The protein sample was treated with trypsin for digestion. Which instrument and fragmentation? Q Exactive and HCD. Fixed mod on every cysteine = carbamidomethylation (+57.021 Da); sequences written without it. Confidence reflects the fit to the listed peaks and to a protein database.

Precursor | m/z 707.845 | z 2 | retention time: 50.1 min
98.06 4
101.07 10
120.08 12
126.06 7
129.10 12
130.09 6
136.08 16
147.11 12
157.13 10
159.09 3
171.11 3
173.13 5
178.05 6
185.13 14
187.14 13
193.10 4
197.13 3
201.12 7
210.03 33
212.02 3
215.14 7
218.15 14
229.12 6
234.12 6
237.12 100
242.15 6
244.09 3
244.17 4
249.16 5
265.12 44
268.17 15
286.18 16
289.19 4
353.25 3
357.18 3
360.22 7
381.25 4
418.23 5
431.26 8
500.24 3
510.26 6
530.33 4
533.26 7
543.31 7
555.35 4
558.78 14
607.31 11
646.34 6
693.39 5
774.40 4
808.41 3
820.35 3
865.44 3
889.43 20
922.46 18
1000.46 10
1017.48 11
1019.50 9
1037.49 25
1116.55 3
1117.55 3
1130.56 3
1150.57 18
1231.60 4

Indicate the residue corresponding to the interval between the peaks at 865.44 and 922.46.
The match is glycine (G): gap 57.02, residue mass 57.02.

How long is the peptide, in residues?
It has 14 residues.

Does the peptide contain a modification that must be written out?
None.

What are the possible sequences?
TYLDGGDYVAAAAK
Confidence: 0.99

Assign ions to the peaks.
- 147.11: y1
- 218.15: y2
- 289.19: y3
- 360.22: y4
- 431.26: y5
- 530.33: y6
- 693.39: y7
- 808.41: y8
- 865.44: y9
- 922.46: y10
- 1037.49: y11
- 1150.57: y12
- 265.12: b2
- 129.10: y1-H2O
- 130.09: y1-NH3
- 201.12: y2-NH3
- 237.12: a2
- 171.11: int. VA
- 229.12: int. LD
- 242.15: int. VAA
- 136.08: immonium Y